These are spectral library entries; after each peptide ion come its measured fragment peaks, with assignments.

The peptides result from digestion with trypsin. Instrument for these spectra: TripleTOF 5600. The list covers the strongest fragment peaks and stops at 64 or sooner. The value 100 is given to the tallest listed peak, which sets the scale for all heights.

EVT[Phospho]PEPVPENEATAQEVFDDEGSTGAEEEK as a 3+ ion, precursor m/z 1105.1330
(258.112, 4)
(276.156, 11) y2
(330.170, 4)
(357.176, 4) int QEV
(387.183, 5) y3-H2O
(405.201, 14) y3
(410.134, 6) b3
(423.228, 6)
(470.188, 5) int PENE
(520.252, 4)
(534.239, 13) y4
(589.302, 4)
(605.273, 5) y5
(618.217, 8) b5-H2O
(636.222, 11) b5
(662.289, 26) y6
(707.275, 4) y13^2
(734.372, 39) b7-H3PO4
(752.377, 21)
(763.340, 17) y7
(764.355, 4)
(814.349, 10) b7-H2O
(832.353, 56) b7
(841.370, 8)
(850.380, 10) y8
(851.360, 4)
(889.387, 7) y9-H2O
(901.377, 11)
(907.400, 30) y9
(970.412, 21)
(1036.456, 6) y10
(1056.514, 23)
(1069.487, 10)
(1073.133, 4)
(1099.466, 5) prec-NH3^3
(1151.477, 14) y11
(1241.528, 22) y23^2
(1266.486, 21) y12
(1301.533, 5) b11
(1331.598, 6)
(1346.476, 4)
(1372.588, 5) b12
(1390.584, 5)
(1395.572, 7) y13-H2O
(1413.563, 42) y13
(1446.653, 6) b14-H3PO4
(1447.607, 4)
(1493.538, 7)
(1494.518, 4)
(1512.614, 9) y14
(1513.594, 4)
(1544.673, 7) b14
(1575.647, 5)
(1632.660, 4)
(1641.688, 8) y15
(1672.741, 5) b15
(1801.746, 5) b16
(1900.815, 11) b17
(2463.984, 6) b22
(2562.025, 10)
(2909.183, 4) b27
(3215.432, 8)
(3295.370, 9)
(3313.409, 100)
P(correct): 0.99

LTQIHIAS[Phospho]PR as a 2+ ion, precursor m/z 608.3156
(110.071, 16) imm(H)
(119.084, 7)
(133.085, 7)
(136.072, 5)
(175.120, 10) y1
(177.113, 5)
(187.144, 7) a2
(197.126, 10) b2-H2O
(224.141, 7)
(230.116, 10)
(251.150, 20) int IH
(255.144, 11) y2-NH3
(272.171, 100) y2
(304.175, 9)
(325.189, 19) b3-H2O
(341.198, 10) y3-H3PO4
(343.198, 19) b3
(369.034, 11)
(376.970, 9)
(391.217, 12)
(394.984, 19)
(407.991, 24)
(412.233, 54) y4-H3PO4
(435.984, 12)
(436.999, 16)
(465.992, 10)
(502.775, 9)
(510.022, 32)
(510.215, 12) y4
(525.319, 17) y5-H3PO4
(559.331, 53) prec-H3PO4^2
(559.825, 21)
(593.347, 21) b5
(599.812, 12) prec-NH3^2
(623.295, 15) y5
(645.345, 7)
(662.373, 59) y6-H3PO4
(680.372, 6)
(706.424, 14) b6
(760.355, 14) y6
(775.470, 20) y7-H3PO4
(828.491, 7)
(846.478, 32) b8-H3PO4
(873.430, 7) y7
(886.481, 3)
(903.524, 16) y8-H3PO4
(911.435, 3)
(944.458, 3) b8
(966.422, 3)
(1001.492, 5) y8
(1002.516, 3)
(1004.528, 5)
(1261.622, 2)
(1280.648, 2)
(1296.532, 2)
(1312.565, 2)
(1350.635, 2)
(1432.714, 2)
(1557.720, 2)
P(correct): 0.99

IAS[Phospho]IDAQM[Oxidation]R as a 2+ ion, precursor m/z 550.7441
(116.066, 6)
(136.062, 26)
(155.118, 7)
(157.133, 34) a2
(169.047, 6)
(175.120, 19) y1
(183.114, 15)
(185.123, 15)
(226.149, 18)
(241.126, 11)
(253.099, 9)
(254.156, 19)
(298.141, 13)
(322.156, 11) y2
(326.137, 23)
(339.241, 13)
(351.170, 11)
(352.163, 10)
(369.183, 14)
(386.215, 13) y3-CH4SO
(409.694, 20) y7-H3PO4^2
(412.223, 13)
(445.209, 13) y8-H3PO4^2
(450.221, 18) y3
(457.246, 58)
(521.250, 55) y4
(542.255, 6)
(555.254, 10)
(572.280, 88) y5-CH4SO
(580.229, 8) b5
(636.272, 100) y5
(685.367, 17) y6-CH4SO
(740.377, 12)
(749.384, 9)
(750.356, 9)
(754.377, 33)
(772.385, 8)
(782.376, 22)
(818.384, 36) y7-H3PO4
(825.422, 51)
(826.409, 6)
(846.381, 17)
(853.409, 6)
(871.444, 4)
(889.386, 13)
(889.440, 27)
(898.377, 4)
(907.428, 6)
(916.363, 32) y7
(982.435, 4)
(987.380, 10) y8
(1002.508, 83)
(1062.125, 2)
(1165.583, 2)
(1208.606, 2)
(1246.757, 2)
P(correct): 0.99

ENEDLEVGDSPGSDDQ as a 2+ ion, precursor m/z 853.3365
(220.089, 4)
(227.063, 4) b2-NH3
(242.104, 4)
(244.094, 6) b2
(245.068, 4)
(262.108, 6) y2
(267.205, 4)
(311.134, 6)
(313.149, 4)
(340.149, 6)
(348.069, 8)
(349.071, 8)
(355.133, 8)
(359.120, 9) y3-H2O
(391.214, 10)
(439.090, 8)
(469.189, 8)
(470.154, 17) b4-H2O
(471.142, 8) b4-NH3
(472.163, 11)
(559.195, 6)
(573.241, 6)
(584.210, 13) b5-NH3
(598.177, 6)
(601.250, 20) b5
(618.234, 79) y6
(619.248, 13)
(687.253, 6) y7-H2O
(705.260, 30) y7
(712.272, 13) b6-H2O
(713.217, 6)
(730.284, 23) b6
(731.285, 25)
(753.412, 8)
(811.358, 8) b7-H2O
(812.329, 21) b7-NH3
(829.357, 46) b7
(844.318, 12) prec-H2O^2
(877.319, 100) y9
(886.367, 8) b8
(976.388, 41) y10
(1001.385, 23)
(1070.381, 4)
(1071.448, 6)
(1077.481, 4)
(1087.343, 4)
(1088.378, 4)
(1088.441, 12) b10
(1105.424, 21) y11
(1105.485, 5)
(1143.586, 4)
(1559.563, 2)
(1559.636, 2)
(1559.708, 2)
(1657.273, 2)
(1777.545, 2)
P(correct): 0.99